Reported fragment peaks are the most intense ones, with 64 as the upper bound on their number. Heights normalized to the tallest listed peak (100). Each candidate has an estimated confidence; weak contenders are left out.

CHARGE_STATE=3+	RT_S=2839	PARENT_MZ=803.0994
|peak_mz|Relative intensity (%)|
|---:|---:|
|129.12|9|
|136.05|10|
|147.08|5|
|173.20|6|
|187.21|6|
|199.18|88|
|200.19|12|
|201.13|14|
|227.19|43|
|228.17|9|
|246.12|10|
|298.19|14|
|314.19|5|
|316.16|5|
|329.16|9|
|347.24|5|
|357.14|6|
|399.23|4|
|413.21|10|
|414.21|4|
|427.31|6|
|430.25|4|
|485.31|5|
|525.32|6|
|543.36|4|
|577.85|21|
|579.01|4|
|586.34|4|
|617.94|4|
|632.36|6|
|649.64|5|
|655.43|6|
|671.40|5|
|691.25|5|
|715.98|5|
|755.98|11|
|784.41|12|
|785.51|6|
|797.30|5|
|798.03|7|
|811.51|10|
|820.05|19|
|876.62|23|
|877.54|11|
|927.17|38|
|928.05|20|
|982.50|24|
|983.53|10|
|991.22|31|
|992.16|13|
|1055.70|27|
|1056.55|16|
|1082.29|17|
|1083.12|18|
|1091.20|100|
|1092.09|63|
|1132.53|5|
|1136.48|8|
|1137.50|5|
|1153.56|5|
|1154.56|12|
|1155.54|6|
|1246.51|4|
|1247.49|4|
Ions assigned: 129.12 = y1-H2O+; 147.08 = y1+; 199.18 = a2+; 227.19 = b2+; 298.19 = b3+; 399.23 = a4+; 413.21 = y3+; 427.31 = b4+; 577.85 = y10++; 691.25 = y12++; 755.98 = y13++; 784.41 = y7+; 785.51 = y7+ isotope; 797.30 = precursor-H2O+++; 820.05 = y14++; 876.62 = y15++; 927.17 = y16++; 982.50 = y17-NH3++ or y17-H2O++; 991.22 = y17++; 1055.70 = y18++; 1082.29 = y19-H2O++; 1091.20 = y19++; 1154.56 = y10+; 1155.54 = y10+ isotope
Candidate peptides:
  LIAEQTLQENLIEKGSNLHEK (firm, 99%)
Modifications: none
Formula: C104H175N29O36
Theoretical neutral mass: 2406.2755 Da
Matched intensity: 60%
Bond coverage: 12 of 20
Organism: Homo sapiens
Measured neutral mass: 2406.276 Da
Order taken from the database: N10-L11, I12-K14, G15-L18, H19-E20

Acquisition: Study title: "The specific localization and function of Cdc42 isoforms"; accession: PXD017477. Taxonomy: Homo sapiens. The sample: strain: HEK; material: cell lysate; extract: GFP-Trap immunoprecipitation, on-bead trypsin/LysC digest; time: 2 days after transfection. Enzyme: trypsin. Precursors were fragmented using HCD; instrument: Orbitrap Fusion. Fragments were measured at unit resolution, so match them within 0.5 m/z.